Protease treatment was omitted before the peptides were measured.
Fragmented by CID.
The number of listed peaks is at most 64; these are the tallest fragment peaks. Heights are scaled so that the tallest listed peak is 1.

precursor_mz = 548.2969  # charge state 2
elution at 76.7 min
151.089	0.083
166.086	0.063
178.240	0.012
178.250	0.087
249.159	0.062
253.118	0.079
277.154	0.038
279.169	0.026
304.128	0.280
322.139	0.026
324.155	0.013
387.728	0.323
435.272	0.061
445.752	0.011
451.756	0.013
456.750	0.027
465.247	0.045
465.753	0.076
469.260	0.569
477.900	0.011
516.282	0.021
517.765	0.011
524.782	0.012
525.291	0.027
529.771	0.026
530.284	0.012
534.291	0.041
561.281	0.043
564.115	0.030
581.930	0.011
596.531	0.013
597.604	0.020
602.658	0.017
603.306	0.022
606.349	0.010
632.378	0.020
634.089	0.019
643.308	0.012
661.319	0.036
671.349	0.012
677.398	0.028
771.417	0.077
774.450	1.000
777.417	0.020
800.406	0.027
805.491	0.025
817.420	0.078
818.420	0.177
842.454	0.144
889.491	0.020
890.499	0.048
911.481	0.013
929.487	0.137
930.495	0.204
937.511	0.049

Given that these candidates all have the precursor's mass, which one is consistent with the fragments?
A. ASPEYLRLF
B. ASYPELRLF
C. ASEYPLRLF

Which one? B, ASYPELRLF. Series b and y, matched ions: 9 for A, 13 for B and 9 for C.

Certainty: 99%
Annotated peaks: [(166.086, "y1"), (279.169, "y2"), (435.272, "y3"), (677.398, "y5"), (774.450, "y6"), (387.728, "y6^2"), (937.511, "y7"), (469.260, "y7^2"), (322.139, "b3"), (661.319, "b6"), (817.420, "b7"), (930.495, "b8"), (465.753, "b8^2"), (304.128, "b3-H2O"), (643.308, "b6-H2O"), (456.750, "b8-H2O^2")]